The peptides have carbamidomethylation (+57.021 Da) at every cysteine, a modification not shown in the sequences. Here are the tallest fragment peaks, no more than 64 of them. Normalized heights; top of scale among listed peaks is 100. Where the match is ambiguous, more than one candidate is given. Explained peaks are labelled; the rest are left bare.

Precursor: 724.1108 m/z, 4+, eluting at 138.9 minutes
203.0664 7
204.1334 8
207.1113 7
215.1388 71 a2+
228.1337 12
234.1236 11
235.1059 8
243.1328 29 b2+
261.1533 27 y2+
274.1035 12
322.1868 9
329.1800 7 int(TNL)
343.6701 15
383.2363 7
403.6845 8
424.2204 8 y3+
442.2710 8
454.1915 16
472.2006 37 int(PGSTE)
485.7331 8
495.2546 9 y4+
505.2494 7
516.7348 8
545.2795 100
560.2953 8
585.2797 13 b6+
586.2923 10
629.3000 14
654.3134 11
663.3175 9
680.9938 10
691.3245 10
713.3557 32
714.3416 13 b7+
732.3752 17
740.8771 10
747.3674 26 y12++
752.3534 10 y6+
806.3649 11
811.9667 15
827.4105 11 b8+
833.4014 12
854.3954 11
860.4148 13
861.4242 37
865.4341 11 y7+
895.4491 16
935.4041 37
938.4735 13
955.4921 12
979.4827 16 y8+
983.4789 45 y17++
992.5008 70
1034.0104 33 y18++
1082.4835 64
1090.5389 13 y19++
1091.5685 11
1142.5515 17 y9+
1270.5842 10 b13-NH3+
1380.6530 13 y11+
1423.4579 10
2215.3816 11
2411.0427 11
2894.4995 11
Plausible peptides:
#1 ELPGSTELTGSTNLITHYNLEQAYNK | very strong, 99%
Modified residues: none
Monoisotopic mass: 2892.4141 Da
Mass error: -0.0 ppm
Explained intensity: 36%
Bond coverage: 14 of 25
Order not shown by the fragments: E1-L2, P3-T6, G10-L14, T16-H17, E21-Q22, N25-K26

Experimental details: The sample originates from Homo sapiens. Experimental condition: strain: K562; treatment: none (nuclear proteome); extract: nuclear extract, FASP digest; method: label-free, SAX fractionation; fraction: SAX pH 4. The enzyme used for digestion was trypsin. Spectra were acquired by HCD fragmentation.